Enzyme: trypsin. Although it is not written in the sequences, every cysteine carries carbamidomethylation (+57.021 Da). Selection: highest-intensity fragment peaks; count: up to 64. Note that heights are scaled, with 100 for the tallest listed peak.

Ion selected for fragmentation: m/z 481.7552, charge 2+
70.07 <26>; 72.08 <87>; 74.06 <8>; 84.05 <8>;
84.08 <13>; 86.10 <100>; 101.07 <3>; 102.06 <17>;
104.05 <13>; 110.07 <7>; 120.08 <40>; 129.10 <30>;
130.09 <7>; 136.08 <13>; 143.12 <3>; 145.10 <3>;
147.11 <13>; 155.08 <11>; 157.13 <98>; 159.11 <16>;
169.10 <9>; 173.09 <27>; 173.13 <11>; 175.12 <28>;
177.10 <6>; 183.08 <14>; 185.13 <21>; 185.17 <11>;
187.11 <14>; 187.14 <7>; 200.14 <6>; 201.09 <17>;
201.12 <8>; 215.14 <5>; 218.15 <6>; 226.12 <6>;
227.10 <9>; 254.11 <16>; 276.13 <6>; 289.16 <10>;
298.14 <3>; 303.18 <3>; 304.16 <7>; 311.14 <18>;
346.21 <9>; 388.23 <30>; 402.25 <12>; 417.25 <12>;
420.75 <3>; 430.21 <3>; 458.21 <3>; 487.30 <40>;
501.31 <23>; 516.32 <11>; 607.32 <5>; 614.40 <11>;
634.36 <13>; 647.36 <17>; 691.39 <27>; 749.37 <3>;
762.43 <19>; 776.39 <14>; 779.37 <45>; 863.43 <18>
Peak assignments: 175.12 -> y1 +R | 304.16 -> y2 +E | 417.25 -> y3 +I | 516.32 -> y4 +V | 647.36 -> y5 +M | 776.39 -> y6 +E | 863.43 -> y7 +S | 187.11 -> b2 +VS | 169.10 -> b2-H2O | 298.14 -> b3-H2O | 159.11 -> a2 | 72.08 -> imm(V) | 84.05 -> imm(E-H2O) | 86.10 -> imm(L/I) | 102.06 -> imm(E) | 104.05 -> imm(M)
Peptide call: VSEMVIER
Confidence in the match: probable
PTMs: none | Formula: C40H71N11O14S | Calculated mass: 961.4903 Da | Precursor error: +5.8 ppm | Matched intensity: 34% | Cleavages seen: 7 of 7 | Residues whose order the peaks leave open: none